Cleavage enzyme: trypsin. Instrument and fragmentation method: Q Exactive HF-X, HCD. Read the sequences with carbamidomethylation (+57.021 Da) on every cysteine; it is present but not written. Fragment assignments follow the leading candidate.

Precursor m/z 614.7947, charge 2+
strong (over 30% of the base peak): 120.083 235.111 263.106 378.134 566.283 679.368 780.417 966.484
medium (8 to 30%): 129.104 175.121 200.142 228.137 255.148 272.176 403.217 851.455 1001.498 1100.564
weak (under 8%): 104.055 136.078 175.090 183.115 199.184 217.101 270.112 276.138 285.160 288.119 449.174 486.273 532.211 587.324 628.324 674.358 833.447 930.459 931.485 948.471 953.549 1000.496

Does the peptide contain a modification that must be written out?
No modifications to list.

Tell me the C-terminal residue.
R (arginine).

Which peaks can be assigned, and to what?
y1 at 175.121, y2 at 272.176, y3 at 403.217, y4 at 566.283, y5 at 679.368, y6 at 780.417, y7 at 851.455, y8 at 966.484, b2 at 263.106, b3 at 378.134, b4 at 449.174, y2-17 at 255.148, y7-18 at 833.447, y8-18 at 948.471, b5-18 at 532.211, a2 at 235.111, imm. M at 104.055, imm. F at 120.083, imm. Y at 136.078

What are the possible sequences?
  DFDATLYMPR: 0.99

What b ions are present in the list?
b2, b3 and b4.

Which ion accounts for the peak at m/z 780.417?
The peak at m/z 780.417 is y6: the last 6 residues (TLYMPR), charge 1+.